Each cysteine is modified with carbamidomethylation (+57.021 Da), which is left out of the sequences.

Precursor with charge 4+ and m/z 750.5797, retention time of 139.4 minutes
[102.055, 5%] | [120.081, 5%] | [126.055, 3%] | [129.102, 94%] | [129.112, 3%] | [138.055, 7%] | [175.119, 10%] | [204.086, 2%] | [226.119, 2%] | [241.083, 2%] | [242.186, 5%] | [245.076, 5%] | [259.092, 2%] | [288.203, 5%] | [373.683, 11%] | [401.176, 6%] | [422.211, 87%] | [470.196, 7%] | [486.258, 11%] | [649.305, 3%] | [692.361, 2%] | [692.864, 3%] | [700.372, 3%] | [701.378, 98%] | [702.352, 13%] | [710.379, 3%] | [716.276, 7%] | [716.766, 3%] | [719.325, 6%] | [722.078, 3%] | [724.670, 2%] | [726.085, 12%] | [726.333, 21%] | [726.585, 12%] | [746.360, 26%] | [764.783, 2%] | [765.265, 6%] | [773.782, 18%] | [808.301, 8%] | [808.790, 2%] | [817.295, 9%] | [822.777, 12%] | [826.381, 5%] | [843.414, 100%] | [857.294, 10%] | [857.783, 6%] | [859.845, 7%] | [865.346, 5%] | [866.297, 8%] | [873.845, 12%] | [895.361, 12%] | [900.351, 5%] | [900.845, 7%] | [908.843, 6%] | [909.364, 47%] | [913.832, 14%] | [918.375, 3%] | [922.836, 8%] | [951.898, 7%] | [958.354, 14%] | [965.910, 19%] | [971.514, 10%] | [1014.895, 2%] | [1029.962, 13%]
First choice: REDS[+79.9663]MEDRGEEDDSLAIKPPQQMSR [0.99]
Mods: phosphorylation on S4 | Molecular formula: C116H192N37O50PS2 | Calculated mass: 2998.2798 Da | Backbone bonds with an ion: 11 of 24 | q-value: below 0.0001 | Precursor neutral mass: 2998.290 Da | Order not shown by the fragments: R1-D3, S4-D12, Q21-S24
Matched peaks: [(843.414, "y7"), (422.211, "y7 2+"), (909.364, "b16-H3PO4 2+"), (746.360, "y6"), (726.333, "parent-H3PO4 4+ 13C"), (965.910, "b17-H3PO4 2+"), (773.782, "b13-H3PO4 2+"), (913.832, "b15-H2O 2+"), (958.354, "b16 2+"), (1029.962, "b18-H3PO4 2+"), (726.585, "parent-H3PO4 4+ 13C2"), (822.777, "b13 2+"), (873.845, "b15-H3PO4 2+"), (726.085, "parent-H3PO4 4+"), (486.258, "y8 2+"), (373.683, "y6 2+"), (971.514, "y8"), (857.294, "b14-H2O 2+"), (175.119, "y1"), (922.836, "b15 2+"), (866.297, "b14 2+"), (716.276, "b12-H3PO4 2+"), (470.196, "b4-H3PO4"), (857.783, "b14-NH3 2+"), (401.176, "b3"), (765.265, "b12 2+"), (242.186, "int(IK)"), (826.381, "y7-NH3"), (245.076, "int(ED)"), (102.055, "immonium E"), (649.305, "y5"), (129.112, "a1"), (241.083, "int(EE-H2O)"), (1014.895, "b17 2+"), (259.092, "int(EE)"), (226.119, "int(PQ)")]

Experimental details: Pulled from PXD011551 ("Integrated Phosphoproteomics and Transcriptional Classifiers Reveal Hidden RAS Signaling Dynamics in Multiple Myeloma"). Sample organism: Homo sapiens. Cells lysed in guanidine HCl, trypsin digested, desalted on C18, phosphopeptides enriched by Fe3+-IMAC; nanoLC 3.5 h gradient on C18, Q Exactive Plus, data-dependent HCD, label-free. Experimental condition: health: multiple myeloma; strain: AMO-1; extract: phosphopeptide enrichment (Fe3+-IMAC). The digesting enzyme was trypsin. Instrument used: Q Exactive Plus. Fragmentation used: HCD.